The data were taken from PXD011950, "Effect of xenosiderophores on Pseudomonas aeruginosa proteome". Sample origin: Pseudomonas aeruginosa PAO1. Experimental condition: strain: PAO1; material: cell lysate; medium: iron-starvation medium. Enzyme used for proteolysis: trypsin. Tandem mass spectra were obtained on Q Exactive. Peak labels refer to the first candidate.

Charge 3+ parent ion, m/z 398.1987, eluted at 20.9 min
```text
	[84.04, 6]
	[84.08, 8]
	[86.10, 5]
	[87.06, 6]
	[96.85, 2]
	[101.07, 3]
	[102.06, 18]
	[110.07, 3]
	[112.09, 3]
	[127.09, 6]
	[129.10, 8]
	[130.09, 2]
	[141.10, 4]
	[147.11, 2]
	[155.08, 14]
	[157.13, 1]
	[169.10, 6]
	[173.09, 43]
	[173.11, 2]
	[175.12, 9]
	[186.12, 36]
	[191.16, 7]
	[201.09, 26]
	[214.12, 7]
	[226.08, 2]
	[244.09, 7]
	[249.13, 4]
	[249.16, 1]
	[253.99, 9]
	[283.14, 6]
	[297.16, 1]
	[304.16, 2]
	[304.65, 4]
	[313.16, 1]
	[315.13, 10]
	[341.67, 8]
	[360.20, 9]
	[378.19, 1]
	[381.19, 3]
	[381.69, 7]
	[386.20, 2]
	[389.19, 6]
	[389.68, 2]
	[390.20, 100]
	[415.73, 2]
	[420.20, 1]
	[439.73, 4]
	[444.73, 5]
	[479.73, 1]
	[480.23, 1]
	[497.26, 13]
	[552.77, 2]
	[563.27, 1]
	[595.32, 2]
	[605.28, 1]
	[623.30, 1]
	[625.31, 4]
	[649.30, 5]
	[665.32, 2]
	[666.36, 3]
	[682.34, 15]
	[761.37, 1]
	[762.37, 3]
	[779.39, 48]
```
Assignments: y1 175.12, y3 360.20, y4 497.26, y4^2 249.13, y5 625.31, y5^2 313.16, y6 682.34, y6^2 341.67, y7 779.39, y7^2 390.20, y8^2 439.73, b2 201.09, b3 315.13, y4-NH3 480.23, y5-NH3^2 304.65, y6-NH3 665.32, y7-NH3 762.37, y7-NH3^2 381.69, y10-NH3^2 552.77, a2 173.09, internal PG-CO 127.09, internal PG 155.08, internal NV-CO 186.12, internal NV 214.12, internal EN-H2O 226.08, internal EN 244.09, internal PGQ 283.14, internal PGQH 420.20, internal PGQHGQ 605.28, E-H2O immonium 84.04, N immonium 87.06, Q immonium 101.07, E immonium 102.06, H immonium 110.07, R-NH3 immonium 112.09
Candidates, best first:
1. AENVPGQHGQR (confidence 0.99)
Molecular formula: C48H77N19O17
Theoretical neutral mass: 1191.5745 Da
Precursor mass error: -0.2 ppm
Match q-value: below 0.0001
Species: Pseudomonas aeruginosa
Neutral mass: 1191.574 Da